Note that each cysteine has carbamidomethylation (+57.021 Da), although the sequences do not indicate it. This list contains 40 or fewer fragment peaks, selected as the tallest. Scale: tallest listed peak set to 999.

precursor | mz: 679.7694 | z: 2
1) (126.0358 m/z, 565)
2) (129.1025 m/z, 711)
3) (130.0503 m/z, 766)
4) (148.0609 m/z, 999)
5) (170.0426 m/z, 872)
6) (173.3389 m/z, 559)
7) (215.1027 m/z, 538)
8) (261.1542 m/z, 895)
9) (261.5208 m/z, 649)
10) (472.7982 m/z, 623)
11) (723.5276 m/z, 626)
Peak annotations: no ion series assigned
Likeliest peptide: not identified

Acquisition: Source organism: Xenopus tropicalis. Experimental condition: material: whole embryo lysate, soluble fraction; genotype: mink1 crispant; treatment: Cas9 with mink1 sgRNA injection; time: stage 10. Data acquired on LTQ Orbitrap Elite.